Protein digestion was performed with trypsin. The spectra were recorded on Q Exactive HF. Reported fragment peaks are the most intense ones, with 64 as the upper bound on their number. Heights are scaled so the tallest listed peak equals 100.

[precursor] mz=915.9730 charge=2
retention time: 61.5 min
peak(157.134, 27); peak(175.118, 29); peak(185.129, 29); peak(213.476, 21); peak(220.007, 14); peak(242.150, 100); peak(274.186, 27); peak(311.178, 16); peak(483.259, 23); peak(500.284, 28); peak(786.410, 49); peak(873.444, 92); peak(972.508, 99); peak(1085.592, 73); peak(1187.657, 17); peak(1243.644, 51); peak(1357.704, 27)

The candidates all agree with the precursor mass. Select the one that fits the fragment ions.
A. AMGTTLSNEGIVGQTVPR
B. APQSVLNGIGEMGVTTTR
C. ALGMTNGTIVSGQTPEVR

C, that is, ALGMTNGTIVSGQTPEVR.

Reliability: 99%
Labelled peaks:
157.13: a2+
175.12: y1+
185.13: b2+
242.15: b3+
274.19: y2+
483.26: y4-NH3+
500.28: y4+
786.41: y7+
873.44: y8+
972.51: y9+
1085.59: y10+
1357.70: y13+